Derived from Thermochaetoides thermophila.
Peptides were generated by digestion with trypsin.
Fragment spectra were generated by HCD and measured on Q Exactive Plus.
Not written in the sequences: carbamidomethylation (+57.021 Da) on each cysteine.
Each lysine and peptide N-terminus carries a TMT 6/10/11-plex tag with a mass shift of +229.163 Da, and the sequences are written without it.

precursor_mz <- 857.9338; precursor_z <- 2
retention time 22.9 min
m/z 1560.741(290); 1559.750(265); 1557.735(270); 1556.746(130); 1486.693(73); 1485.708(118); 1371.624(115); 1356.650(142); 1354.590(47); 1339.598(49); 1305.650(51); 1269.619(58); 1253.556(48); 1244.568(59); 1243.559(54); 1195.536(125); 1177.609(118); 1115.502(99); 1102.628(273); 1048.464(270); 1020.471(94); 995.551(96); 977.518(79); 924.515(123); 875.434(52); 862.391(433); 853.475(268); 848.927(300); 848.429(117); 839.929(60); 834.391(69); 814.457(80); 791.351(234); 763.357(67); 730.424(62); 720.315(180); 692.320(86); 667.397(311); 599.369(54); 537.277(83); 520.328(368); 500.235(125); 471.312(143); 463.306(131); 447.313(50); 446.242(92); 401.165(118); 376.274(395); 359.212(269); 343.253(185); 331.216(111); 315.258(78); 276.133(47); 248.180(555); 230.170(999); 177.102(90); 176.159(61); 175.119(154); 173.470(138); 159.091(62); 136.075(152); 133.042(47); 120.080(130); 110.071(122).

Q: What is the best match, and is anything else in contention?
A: ESGGCAAWFGSK (0.99)

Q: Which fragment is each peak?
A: 376.274 -> y1, 463.306 -> y2, 520.328 -> y3, 667.397 -> y4, 853.475 -> y5, 924.515 -> y6, 995.551 -> y7, 1269.619 -> y10, 1356.650 -> y11, 359.212 -> b1, 446.242 -> b2, 720.315 -> b5, 791.351 -> b6, 862.391 -> b7, 1048.464 -> b8, 1195.536 -> b9, 1339.598 -> b11, 331.216 -> a1, 692.320 -> a5, 763.357 -> a6, 834.391 -> a7, 1020.471 -> a8, 848.927 -> prec-H2O^2+, 120.080 -> imm F, 133.042 -> imm C(cam), 159.091 -> imm W, 230.170 -> tag ion
Another precursor seems to contribute: LQQGASYAEQFSR [z=2] - 175.119 -> y1, 471.312 -> b2, 537.277 -> y4, 599.369 -> b3, 814.457 -> b6, 977.518 -> b7, 1115.502 -> y10, 1243.559 -> y11, 1371.624 -> y12